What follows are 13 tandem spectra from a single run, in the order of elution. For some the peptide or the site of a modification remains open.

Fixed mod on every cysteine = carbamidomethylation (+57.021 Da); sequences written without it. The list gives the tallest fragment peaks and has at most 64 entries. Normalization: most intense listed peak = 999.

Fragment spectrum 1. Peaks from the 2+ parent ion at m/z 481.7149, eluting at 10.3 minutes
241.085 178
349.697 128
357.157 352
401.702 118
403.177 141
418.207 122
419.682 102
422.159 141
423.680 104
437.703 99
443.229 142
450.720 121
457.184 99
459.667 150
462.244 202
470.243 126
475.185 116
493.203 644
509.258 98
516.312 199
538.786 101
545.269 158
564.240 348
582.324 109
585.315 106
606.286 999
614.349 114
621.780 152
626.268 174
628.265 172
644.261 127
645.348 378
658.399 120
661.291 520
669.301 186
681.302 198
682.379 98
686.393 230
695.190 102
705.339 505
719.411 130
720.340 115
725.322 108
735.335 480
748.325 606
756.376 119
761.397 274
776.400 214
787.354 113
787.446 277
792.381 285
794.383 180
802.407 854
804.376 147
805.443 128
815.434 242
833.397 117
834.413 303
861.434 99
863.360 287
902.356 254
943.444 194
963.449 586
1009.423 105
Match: VDSPEMER
ID confidence: tentative, 40%
Could also be: CPVIGCEK - speculative, 10%; something unlisted - tentative, 50%
More than one peptide fits the precursor and some of the fragments.
Neutral mass: 961.415 Da
Peaks accounted for, taking the likeliest candidate: y4 564.240; y5 661.291; y6 748.325; y7 863.360; y5-NH3 644.261

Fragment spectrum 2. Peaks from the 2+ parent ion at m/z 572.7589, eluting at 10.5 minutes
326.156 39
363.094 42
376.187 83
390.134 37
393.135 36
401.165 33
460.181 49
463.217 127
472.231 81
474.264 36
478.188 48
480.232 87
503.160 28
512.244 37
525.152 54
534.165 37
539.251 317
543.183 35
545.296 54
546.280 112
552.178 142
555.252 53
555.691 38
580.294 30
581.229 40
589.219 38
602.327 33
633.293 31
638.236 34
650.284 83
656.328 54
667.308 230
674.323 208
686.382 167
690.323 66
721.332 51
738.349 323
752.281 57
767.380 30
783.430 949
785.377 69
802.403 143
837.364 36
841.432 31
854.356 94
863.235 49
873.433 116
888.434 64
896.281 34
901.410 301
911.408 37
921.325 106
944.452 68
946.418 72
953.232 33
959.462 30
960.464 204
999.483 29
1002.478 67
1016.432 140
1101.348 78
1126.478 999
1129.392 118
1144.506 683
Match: QDYAQYGSGR
ID confidence: good, 90%
Theoretical neutral mass: 1143.4945 Da
Precursor error: +7.6 ppm
Bonds covered: 6 of 9
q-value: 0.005
Neutral mass: 1143.503 Da
Peaks accounted for: y4 376.187; y5 539.251; y6 667.308; y7 738.349; y8 901.410; y9 1016.432; b4 478.188; y6-NH3 650.284; b4-H2O 460.181; b5-NH3 589.219; b6-NH3 752.281

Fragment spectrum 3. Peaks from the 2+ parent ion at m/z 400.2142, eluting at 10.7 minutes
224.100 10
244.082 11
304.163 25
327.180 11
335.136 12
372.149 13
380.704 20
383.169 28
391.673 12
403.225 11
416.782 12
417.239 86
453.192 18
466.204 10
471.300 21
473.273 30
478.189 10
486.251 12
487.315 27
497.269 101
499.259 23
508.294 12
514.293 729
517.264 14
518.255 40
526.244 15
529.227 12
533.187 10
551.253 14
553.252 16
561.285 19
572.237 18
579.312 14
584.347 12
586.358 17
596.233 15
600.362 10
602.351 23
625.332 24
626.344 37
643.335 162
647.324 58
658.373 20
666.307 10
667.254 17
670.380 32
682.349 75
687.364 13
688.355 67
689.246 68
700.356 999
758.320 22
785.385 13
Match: VGEPLER
ID confidence: firm, 98%
Theoretical neutral mass: 798.4236 Da
Precursor error: -12.1 ppm
Bonds covered: 4 of 6
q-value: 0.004
Neutral mass: 798.414 Da
Peaks accounted for: y3 417.239; y4 514.293; y5 643.335; y6 700.356; y4-NH3 497.269; y6-H2O 682.349

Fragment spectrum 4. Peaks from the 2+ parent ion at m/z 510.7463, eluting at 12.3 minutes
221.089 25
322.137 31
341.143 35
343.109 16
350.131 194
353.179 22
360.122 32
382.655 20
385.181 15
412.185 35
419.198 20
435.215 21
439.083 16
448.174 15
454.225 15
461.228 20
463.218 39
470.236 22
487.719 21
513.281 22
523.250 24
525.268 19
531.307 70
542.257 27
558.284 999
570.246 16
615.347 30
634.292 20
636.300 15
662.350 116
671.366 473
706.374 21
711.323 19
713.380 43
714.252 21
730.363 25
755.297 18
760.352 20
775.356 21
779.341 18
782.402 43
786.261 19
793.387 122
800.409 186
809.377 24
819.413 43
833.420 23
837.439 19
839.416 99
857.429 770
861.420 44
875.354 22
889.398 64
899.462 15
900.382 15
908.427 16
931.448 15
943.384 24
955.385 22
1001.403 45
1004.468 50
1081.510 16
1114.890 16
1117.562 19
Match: unidentified
Neutral mass: 1019.478 Da

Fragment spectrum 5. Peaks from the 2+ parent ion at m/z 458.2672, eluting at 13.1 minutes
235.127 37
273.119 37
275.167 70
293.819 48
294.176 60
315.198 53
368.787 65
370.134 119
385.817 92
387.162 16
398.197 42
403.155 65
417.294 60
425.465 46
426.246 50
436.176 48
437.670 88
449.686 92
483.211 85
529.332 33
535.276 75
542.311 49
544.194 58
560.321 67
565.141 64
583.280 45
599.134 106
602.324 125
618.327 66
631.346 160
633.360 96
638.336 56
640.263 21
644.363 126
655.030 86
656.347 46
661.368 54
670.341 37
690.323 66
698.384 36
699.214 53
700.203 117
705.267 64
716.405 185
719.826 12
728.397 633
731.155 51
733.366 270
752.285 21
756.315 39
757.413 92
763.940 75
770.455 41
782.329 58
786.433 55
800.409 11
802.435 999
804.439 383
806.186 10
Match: unidentified
Neutral mass: 914.520 Da

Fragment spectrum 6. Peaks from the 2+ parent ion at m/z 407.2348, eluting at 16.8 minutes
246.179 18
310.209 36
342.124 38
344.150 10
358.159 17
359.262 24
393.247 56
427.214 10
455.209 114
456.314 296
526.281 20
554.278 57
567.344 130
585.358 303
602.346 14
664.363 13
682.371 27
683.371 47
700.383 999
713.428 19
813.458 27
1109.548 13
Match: LDEPLVK
ID confidence: good, 95%
Theoretical neutral mass: 812.4644 Da
Precursor error: -11.4 ppm
Bonds covered: 5 of 6
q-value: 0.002
Neutral mass: 812.455 Da
Peaks accounted for: y2 246.179; y3 359.262; y4 456.314; y5 585.358; y6 700.383; b3 358.159; b4 455.209; y5-H2O 567.344; y6-H2O 682.371; a4 427.214; internal-PLV 310.209; internal-DEP 342.124

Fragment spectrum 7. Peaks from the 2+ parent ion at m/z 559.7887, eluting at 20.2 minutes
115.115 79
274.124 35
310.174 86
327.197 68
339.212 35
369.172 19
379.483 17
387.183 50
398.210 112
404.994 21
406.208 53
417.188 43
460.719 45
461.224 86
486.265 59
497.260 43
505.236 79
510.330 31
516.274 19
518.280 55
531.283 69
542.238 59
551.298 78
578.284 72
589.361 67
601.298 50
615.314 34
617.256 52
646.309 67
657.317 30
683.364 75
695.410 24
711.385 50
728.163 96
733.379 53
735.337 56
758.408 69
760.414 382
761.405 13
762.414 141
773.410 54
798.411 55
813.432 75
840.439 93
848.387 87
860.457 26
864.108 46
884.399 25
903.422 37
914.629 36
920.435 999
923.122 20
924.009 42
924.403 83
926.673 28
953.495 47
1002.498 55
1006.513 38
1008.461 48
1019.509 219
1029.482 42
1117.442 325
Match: VVCELIEEK
ID confidence: tentative, 50%
Could also be: something unlisted - tentative, 50%
Neutral mass: 1117.563 Da
Peaks accounted for: y4 518.280; y6 760.414; y7 920.435; y7++ 460.719; y8 1019.509; b5 601.298; y3-H2O 387.183; y7-NH3 903.422

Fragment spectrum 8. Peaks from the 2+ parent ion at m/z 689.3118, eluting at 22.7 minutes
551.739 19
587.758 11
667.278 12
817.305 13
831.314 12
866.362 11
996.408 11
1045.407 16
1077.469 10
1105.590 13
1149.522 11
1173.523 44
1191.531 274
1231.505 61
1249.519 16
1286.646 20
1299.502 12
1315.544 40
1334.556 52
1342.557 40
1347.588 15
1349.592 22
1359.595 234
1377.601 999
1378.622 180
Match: LDEETLQQMDR
ID confidence: tentative, 60%
Could also be: something unlisted - tentative, 40%
Neutral mass: 1376.609 Da
Peaks accounted for: y9 1149.522

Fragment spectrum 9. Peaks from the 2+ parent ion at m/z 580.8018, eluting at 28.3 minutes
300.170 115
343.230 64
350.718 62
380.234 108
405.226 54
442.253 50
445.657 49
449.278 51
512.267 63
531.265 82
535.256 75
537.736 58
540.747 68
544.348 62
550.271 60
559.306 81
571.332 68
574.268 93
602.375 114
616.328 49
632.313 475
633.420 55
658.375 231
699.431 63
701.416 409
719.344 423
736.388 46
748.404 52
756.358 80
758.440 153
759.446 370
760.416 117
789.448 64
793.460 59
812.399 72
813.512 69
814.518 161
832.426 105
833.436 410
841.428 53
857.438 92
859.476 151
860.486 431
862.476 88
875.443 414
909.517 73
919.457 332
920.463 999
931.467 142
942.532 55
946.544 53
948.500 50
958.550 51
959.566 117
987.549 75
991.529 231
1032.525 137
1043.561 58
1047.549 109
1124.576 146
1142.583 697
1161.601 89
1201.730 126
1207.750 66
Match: QLSLSPSSWR
ID confidence: good, 95%
Theoretical neutral mass: 1159.5986 Da
Precursor error: -8.2 ppm
Bonds covered: 5 of 9
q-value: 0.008
Neutral mass: 1159.589 Da
Peaks accounted for: y4 535.256; y5 632.313; y6 719.344; y7 832.426; y8 919.457; b5-NH3 512.267

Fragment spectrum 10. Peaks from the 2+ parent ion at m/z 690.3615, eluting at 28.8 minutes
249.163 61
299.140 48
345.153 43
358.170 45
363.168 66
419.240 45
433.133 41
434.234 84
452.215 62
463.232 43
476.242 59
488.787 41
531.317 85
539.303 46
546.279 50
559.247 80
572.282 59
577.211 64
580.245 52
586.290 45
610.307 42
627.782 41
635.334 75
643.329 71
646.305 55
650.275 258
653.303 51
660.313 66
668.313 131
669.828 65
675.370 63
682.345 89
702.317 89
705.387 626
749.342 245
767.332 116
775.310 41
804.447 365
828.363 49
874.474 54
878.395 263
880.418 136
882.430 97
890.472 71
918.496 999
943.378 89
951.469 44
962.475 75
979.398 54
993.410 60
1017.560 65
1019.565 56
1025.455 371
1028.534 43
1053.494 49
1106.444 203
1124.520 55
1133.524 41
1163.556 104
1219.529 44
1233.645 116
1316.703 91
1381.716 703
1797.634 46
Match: GASFVNVSSISGVR
ID confidence: good, 90%
Theoretical neutral mass: 1378.7205 Da
Precursor error: -8.7 ppm
Bonds covered: 6 of 13
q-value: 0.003
Neutral mass: 1378.708 Da
Peaks accounted for: y5 531.317; y7 705.387; y8 804.447; y9 918.496; y10 1017.560; b4 363.168; b10 962.475; y12-H2O 1233.645; b4-H2O 345.153; b6-NH3 559.247

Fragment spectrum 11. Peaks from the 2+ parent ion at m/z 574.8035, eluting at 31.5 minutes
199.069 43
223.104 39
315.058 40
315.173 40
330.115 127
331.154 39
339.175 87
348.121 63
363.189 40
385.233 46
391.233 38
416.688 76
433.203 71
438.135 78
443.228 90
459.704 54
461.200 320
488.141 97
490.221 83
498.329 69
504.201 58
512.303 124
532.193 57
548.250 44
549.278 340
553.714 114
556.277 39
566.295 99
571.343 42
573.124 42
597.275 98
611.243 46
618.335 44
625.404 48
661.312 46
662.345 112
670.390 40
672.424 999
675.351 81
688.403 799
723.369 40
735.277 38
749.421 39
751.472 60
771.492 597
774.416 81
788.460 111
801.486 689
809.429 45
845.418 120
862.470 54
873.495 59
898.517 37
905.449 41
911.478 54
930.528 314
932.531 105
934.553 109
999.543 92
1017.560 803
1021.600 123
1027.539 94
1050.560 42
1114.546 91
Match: MSELLPSMIK
ID confidence: good, 95%
Theoretical neutral mass: 1147.5981 Da
Precursor error: -4.9 ppm
Bonds covered: 5 of 9
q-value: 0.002
Neutral mass: 1147.592 Da
Peaks accounted for: y3 391.233; y6 688.403; y7 801.486; y8 930.528; y9 1017.560; b3 348.121; b4 461.200; y6-H2O 670.390; y9-H2O 999.543; b5-H2O 556.277; prec-NH3++ 566.295

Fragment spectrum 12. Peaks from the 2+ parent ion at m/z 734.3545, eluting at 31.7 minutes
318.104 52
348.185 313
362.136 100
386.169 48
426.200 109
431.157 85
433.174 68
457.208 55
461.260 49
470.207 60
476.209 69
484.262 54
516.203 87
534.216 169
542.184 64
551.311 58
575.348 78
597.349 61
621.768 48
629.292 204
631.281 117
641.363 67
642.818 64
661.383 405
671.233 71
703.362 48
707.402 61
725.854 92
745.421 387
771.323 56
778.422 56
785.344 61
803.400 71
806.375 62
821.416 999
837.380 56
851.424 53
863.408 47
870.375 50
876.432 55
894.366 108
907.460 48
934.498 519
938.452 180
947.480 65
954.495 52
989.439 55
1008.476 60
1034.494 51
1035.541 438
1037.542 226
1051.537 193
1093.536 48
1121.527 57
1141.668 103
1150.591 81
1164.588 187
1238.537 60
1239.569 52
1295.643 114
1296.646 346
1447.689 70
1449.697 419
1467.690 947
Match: EGMVLSNITFNDK
ID confidence: fair, 70%
Could also be: something unlisted - speculative, 30%
Neutral mass: 1466.694 Da
Peaks accounted for: y7 851.424; y8 938.452; y9 1051.537; y10 1150.591; prec-NH3++ 725.854

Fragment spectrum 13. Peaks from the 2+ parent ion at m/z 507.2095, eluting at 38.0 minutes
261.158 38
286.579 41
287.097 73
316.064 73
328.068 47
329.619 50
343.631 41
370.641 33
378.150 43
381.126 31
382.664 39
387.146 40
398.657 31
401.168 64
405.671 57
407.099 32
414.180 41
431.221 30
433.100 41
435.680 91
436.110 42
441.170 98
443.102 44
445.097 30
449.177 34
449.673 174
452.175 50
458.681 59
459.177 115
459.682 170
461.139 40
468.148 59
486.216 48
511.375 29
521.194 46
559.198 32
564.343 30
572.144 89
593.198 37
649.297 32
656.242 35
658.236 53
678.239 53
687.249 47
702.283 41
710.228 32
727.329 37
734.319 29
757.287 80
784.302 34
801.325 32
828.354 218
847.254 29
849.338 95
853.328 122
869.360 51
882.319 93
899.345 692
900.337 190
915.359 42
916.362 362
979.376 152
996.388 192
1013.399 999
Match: not identified
Neutral mass: 1012.404 Da

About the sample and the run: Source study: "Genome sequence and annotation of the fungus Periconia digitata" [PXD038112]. Taxonomy: Periconia digitata. The digest was prepared with trypsin. Spectra were acquired on timsTOF Pro.